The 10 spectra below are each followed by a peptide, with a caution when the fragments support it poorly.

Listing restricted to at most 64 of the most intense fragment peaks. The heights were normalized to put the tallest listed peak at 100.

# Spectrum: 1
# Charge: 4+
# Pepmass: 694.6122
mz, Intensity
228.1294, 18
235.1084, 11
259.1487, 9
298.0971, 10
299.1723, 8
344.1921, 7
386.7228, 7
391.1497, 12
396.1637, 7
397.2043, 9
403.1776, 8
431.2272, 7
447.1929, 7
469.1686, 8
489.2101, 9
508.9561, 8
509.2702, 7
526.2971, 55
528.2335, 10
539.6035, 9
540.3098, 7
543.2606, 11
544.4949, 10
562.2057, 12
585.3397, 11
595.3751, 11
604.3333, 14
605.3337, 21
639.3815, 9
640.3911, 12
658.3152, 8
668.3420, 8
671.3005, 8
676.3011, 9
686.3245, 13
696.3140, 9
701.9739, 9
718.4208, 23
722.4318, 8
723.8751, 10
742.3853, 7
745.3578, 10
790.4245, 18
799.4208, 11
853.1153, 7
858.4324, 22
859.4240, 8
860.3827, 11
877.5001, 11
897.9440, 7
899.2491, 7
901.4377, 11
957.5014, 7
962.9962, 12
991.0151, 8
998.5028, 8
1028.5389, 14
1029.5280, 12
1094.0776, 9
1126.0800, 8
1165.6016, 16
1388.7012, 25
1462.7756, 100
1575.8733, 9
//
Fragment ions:
543.2606 → y4
745.3578 → y6
858.4324 → y7
957.5014 → y8
1028.5389 → y9
1165.6016 → y10
1462.7756 → y13
1575.8733 → y14
526.2971 → b5
639.3815 → b6
799.4208 → b7
509.2702 → b5-17
299.1723 → internal INA
391.1497 → internal MVC(cam)
489.2101 → internal IC(cam)SQ
562.2057 → internal C(cam)SQW
Matches: {"VQINAIC(cam)SQWLPISHAVLAMVC(cam)HK": "very likely, 90%"}

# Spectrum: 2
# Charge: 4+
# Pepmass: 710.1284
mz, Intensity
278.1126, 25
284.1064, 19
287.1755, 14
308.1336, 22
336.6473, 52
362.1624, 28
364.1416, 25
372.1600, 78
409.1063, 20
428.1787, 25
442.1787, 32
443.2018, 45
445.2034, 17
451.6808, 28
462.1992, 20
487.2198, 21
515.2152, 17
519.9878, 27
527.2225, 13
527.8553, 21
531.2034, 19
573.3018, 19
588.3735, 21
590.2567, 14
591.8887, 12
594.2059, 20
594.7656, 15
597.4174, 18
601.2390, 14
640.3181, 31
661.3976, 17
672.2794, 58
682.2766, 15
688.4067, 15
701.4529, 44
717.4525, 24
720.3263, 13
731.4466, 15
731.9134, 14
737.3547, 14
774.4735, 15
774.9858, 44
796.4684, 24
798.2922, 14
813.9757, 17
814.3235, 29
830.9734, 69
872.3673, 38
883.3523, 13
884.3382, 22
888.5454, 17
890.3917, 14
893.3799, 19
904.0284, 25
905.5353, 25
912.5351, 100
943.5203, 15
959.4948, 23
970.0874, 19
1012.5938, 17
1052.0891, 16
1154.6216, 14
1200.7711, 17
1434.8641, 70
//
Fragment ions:
588.3735 → y5
701.4529 → y6
717.4525 → y12^2+
912.5351 → y15^2+
1012.5938 → y17^2+
372.1600 → b3
443.2018 → b4
814.3235 → b7
904.0284 → y15-17^2+
682.2766 → b6-18
883.3523 → b8-18
884.3382 → b8-17
442.1787 → b8-18^2+
Matches: {"YHAAPC(cam)NSIYNISFEKKLLQILSK": "very likely, 90%"}

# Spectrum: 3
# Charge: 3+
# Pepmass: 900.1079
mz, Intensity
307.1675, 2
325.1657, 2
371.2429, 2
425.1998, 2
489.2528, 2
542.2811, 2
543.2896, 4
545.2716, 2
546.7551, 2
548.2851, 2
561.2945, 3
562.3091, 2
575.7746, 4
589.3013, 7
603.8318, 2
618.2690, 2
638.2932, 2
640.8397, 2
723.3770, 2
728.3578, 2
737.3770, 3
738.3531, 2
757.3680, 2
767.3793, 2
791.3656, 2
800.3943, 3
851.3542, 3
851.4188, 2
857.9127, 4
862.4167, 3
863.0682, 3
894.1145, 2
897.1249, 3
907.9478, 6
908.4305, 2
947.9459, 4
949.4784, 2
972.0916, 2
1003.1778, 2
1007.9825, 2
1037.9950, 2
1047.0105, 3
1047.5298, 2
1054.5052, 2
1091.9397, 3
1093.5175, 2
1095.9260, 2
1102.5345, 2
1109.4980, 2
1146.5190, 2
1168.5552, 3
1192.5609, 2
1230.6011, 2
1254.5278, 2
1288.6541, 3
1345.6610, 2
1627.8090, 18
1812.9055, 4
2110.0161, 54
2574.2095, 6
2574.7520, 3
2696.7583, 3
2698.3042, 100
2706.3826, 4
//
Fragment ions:
425.1998 → y7^2+
737.3770 → y15^2+
1627.8090 → y17
857.9127 → y18^2+
2110.0161 → y22
862.4167 → y26^3+
589.3013 → b5
800.3943 → b7
1168.5552 → b11
728.3578 → y15-18^2+
757.3680 → y16-17^2+
1047.0105 → y22-17^2+
1102.5345 → b23-17^2+
894.1145 → precursor-18^3+
2698.3042 → precursor
Matches: {"LPNTYPNSPSPGPGGLGGSVHYATMAR": "very likely, 90%"}

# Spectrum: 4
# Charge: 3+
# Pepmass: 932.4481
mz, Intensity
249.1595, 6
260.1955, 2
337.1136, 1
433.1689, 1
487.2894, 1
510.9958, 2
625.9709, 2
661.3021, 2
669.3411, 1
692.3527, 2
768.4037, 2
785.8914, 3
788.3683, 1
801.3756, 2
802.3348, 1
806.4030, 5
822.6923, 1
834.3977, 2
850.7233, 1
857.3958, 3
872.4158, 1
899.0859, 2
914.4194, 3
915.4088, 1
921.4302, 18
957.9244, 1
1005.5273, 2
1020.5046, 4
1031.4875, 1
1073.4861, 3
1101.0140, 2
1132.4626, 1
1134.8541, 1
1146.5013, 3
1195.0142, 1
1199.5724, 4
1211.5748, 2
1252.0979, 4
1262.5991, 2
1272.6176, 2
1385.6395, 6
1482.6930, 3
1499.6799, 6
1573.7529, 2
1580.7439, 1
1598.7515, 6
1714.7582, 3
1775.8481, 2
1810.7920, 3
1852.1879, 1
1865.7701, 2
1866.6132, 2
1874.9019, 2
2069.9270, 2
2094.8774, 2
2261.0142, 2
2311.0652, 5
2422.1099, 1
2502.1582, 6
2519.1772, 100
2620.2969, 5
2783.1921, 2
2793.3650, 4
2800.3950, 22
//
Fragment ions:
260.1955 → y2
692.3527 → y6
806.4030 → y7
921.4302 → y8
1020.5046 → y9
1073.4861 → y20^2+
2422.1099 → y22
1211.5748 → y22^2+
2519.1772 → y23
487.2894 → b4
1775.8481 → b16
1874.9019 → b17
1101.0140 → b20^2+
1146.5013 → y21-17^2+
2502.1582 → y23-17
249.1595 → a2
433.1689 → internal PYGD
Matches: {"YIPLYTGHVQSTDADNVDNPYGDIK": "very likely, 90%"}

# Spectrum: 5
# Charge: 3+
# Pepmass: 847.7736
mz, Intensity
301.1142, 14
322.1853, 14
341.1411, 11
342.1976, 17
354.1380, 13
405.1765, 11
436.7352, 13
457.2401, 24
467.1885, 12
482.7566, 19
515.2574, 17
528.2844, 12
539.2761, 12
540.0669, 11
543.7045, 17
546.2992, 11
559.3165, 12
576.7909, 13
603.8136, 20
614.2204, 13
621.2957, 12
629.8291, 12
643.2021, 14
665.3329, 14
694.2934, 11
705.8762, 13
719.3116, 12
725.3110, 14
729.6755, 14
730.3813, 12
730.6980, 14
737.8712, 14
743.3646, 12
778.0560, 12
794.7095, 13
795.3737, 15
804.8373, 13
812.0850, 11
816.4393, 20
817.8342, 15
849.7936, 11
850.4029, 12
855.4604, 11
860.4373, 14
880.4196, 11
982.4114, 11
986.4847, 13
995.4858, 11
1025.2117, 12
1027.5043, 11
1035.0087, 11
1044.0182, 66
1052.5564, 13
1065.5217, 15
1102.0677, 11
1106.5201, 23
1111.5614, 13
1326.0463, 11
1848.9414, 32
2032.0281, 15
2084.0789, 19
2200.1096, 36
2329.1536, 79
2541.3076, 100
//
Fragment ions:
457.2401 → y3
1111.5614 → y8
1044.0182 → y17^2+
2200.1096 → y18
2329.1536 → y19
342.1976 → b3
986.4847 → b17^2+
621.2957 → y9-17^2+
1035.0087 → y17-18^2+
2541.3076 → precursor
405.1765 → internal FEQ
Matches: {"LVEIGAQKDELSFEQFHLFYK": "very likely, 90%"}

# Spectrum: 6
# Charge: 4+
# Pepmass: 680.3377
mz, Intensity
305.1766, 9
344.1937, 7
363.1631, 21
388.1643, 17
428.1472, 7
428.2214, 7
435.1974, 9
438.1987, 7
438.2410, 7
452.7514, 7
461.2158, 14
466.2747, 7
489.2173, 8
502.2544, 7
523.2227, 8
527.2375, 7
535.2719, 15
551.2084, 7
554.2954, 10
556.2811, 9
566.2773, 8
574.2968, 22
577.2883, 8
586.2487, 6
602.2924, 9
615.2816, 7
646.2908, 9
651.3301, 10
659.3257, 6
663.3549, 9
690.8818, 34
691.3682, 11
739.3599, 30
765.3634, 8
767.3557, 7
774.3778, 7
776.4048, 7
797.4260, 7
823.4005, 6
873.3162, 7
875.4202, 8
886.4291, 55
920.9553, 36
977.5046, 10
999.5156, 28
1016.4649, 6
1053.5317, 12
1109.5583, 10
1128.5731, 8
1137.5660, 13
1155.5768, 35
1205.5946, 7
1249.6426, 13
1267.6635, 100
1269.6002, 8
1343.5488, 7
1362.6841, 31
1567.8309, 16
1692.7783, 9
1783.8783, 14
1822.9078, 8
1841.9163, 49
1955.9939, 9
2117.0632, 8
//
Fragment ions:
1053.5317 → y9
1267.6635 → y11
690.8818 → y12^2+
1783.8783 → y15
920.9553 → y16^2+
977.5046 → y17^2+
2117.0632 → y18
489.2173 → b5
602.2924 → b6
765.3634 → b7
1137.5660 → y10-17
1249.6426 → y11-18
1822.9078 → y16-18
461.2158 → a5
388.1643 → internal C(cam)GGI
Matches: {"ITC(cam)GGIYIGGC(cam)WILTAAHC(cam)VRPSR": "very likely, 90%"}

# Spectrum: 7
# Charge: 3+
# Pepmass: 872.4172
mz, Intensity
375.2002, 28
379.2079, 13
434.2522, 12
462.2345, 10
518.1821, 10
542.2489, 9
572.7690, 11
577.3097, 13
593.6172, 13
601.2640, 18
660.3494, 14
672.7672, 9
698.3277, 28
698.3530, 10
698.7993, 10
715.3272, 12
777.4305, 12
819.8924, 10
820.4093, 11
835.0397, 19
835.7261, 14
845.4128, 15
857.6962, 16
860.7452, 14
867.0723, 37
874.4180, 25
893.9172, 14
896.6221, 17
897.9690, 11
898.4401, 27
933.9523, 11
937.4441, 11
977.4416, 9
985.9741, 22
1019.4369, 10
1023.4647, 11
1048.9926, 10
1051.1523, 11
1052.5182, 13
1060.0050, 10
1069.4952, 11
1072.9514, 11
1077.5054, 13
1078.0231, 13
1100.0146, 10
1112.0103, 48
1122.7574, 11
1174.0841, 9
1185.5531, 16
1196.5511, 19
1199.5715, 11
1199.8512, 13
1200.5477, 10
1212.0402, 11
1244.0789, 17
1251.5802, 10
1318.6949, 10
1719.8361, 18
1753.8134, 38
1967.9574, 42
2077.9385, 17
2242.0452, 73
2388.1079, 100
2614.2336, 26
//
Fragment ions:
698.3277 → y6
898.4401 → y8
819.8924 → y15^2+
1753.8134 → y16
933.9523 → y17^2+
1967.9574 → y18
1048.9926 → y19^2+
1077.5054 → y20^2+
2388.1079 → y22
1251.5802 → y23^2+
375.2002 → b3
462.2345 → b4
977.4416 → b9
1185.5531 → b22^2+
1112.0103 → y21-18^2+
845.4128 → b8-17
893.9172 → b17-18^2+
1212.0402 → b23-18^2+
Matches: {"LNFSGETLDSTHTSNLSLMSYAAR": "near certain, 99%"}

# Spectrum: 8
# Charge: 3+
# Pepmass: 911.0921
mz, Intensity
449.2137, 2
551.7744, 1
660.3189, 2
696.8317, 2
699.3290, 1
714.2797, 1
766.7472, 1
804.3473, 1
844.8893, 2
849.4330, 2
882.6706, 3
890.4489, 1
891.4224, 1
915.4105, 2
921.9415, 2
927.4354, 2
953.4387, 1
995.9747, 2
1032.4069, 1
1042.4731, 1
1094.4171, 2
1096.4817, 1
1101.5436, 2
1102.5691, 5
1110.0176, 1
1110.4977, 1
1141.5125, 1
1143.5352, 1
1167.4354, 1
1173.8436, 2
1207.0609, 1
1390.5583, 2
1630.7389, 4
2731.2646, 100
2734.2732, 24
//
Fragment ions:
891.4224 → y8
1101.5436 → y10
927.4354 → b8
1042.4731 → b9
1630.7389 → b14
714.2797 → b6-17
2731.2646 → precursor
Matches: {"VEEC(cam)RGPVDC(cam)GWGKPISENLDSAR": "toss-up, 60%", "anything else": "toss-up, 40%"}

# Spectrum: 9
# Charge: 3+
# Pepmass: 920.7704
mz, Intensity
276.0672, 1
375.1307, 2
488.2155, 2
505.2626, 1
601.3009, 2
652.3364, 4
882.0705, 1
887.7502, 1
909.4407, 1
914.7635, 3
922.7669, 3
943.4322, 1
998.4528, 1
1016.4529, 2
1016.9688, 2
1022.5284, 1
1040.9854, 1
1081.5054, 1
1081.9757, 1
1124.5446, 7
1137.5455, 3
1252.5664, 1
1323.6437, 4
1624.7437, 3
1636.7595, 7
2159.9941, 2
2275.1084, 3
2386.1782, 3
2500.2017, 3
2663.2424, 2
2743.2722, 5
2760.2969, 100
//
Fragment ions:
652.3364 → y5
1022.5284 → y8
1137.5455 → y9
1252.5664 → y10
1636.7595 → y13
1016.4529 → y16^2+
2159.9941 → y17
2386.1782 → y19
887.7502 → y21^3+
375.1307 → b3
488.2155 → b4
601.3009 → b5
1124.5446 → b9
998.4528 → b16^2+
943.4322 → y15-17^2+
914.7635 → precursor-18^3+
2760.2969 → precursor
Matches: {"VC(cam)DLLKEEHPTWDDEQLFQTTR": "very likely, 90%"}

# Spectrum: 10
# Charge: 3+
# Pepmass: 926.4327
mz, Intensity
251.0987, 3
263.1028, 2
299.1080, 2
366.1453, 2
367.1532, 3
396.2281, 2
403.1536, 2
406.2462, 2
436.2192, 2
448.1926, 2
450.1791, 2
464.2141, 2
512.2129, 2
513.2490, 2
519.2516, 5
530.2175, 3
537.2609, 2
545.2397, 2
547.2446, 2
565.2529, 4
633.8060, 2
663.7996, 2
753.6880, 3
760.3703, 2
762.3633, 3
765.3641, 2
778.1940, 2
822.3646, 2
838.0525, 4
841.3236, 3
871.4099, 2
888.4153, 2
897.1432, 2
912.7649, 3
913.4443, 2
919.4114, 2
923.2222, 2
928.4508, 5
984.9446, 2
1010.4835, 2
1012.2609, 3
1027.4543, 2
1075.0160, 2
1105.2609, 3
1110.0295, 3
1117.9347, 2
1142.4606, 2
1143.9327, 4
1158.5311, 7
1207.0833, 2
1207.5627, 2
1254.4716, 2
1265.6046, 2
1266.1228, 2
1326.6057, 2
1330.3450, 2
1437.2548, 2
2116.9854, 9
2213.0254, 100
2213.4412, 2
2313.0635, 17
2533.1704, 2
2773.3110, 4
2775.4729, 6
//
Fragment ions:
919.4114 → y7
1326.6057 → y10
663.7996 → y10^2+
2213.0254 → y18
1207.0833 → y20^2+
251.0987 → b2
464.2141 → b4
565.2529 → b5
547.2446 → b5-18
537.2609 → a5
448.1926 → internal YFH
Matches: {"SYNVTPPPIEESHPYFHEIYSDR": "very likely, 90%"}

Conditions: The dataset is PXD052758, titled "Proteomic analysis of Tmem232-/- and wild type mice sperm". Species sampled: Mus musculus. For digestion, trypsin was used. The experiment used timsTOF Pro as its mass spectrometer. Where isotope peaks gave a fragment's charge, it was converted to its singly charged m/z.